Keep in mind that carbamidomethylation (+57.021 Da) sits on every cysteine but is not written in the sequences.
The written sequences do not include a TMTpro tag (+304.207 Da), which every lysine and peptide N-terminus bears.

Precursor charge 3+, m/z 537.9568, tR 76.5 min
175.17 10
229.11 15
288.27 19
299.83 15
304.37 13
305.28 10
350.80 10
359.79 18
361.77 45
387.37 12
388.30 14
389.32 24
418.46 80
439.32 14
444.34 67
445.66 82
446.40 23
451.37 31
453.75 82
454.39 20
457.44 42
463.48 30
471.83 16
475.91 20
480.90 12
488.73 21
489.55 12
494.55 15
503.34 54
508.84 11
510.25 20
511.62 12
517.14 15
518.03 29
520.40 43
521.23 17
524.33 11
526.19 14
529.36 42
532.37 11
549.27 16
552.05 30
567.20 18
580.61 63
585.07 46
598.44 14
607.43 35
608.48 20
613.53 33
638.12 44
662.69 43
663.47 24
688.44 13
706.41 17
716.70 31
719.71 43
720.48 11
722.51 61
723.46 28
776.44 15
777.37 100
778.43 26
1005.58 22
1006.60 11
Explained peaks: 175.17 = y_1; 288.27 = y_2; 304.37 = y_5++; 361.77 = y_6++; 387.37 = y_3; 418.46 = y_7++; 444.34 = y_4; 445.66 = b_5++; 475.91 = y_8++; 494.55 = b_6-H2O++; 503.34 = b_6++; 549.27 = b_2; 585.07 = b_7++; 607.43 = y_5; 613.53 = b_8++; 662.69 = b_9++ or b_3; 719.71 = b_10++; 722.51 = y_6; 723.46 = y_6 13C; 777.37 = b_4; 778.43 = b_4 13C; 1005.58 = b_6; 1006.60 = b_6 13C
Shortlist:
1) DELDIDYGVLR, 99%
Backbone bonds with an ion: 9 of 10 | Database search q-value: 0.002

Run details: The sample derives from Streptomyces venezuelae. The protease used was trypsin. The instrument in this experiment was Orbitrap Eclipse; ions were fragmented by CID. Expect fragment mass errors of up to 0.5 m/z.